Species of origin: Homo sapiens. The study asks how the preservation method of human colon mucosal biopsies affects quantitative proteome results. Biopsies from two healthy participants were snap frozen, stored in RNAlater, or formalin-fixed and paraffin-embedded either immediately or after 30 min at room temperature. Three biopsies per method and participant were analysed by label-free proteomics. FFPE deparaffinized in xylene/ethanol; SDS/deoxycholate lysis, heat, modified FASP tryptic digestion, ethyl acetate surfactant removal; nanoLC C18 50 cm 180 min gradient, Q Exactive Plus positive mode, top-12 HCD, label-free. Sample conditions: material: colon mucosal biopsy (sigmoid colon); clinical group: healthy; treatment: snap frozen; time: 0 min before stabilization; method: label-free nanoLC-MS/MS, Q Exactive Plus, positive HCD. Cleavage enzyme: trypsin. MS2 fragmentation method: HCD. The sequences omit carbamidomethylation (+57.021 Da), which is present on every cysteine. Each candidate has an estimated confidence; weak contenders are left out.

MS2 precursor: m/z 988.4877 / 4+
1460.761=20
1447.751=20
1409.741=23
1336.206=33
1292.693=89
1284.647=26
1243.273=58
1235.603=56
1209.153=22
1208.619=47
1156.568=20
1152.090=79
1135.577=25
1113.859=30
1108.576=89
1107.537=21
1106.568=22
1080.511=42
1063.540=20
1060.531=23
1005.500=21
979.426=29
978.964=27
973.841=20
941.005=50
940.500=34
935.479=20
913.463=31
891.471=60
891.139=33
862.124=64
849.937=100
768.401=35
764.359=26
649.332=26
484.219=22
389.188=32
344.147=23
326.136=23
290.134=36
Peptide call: EVDWSQN(+0.98)TATFSPAISPTHPGEGLVLRPLCTADLNR
Estimated probability: 55%
Alternative assignments: EVDWSQ(+0.98)NTATFSPAISPTHPGEGLVLRPLCTADLNR 30%; EVDWSQNTATFSPAISPTHPGEGLVLRPLCTADLNR selected as M+1 5%
Protein: Glucosamine 6-phosphate N-acetyltransferase (GNPNAT1, Q96EK6); Precursor neutral mass: 3949.922 Da
Peak annotations for the leading candidate:
941.005 y17++
1108.576 y20++
1152.090 y21++
768.401 y21+++
1208.619 y22++
1292.693 y24++
862.124 y24+++
1336.206 y25++
891.139 y25+++
1409.741 y26++
973.841 y27+++
344.147 b3+
326.136 b3-H2O+
891.471 y25+++ isotope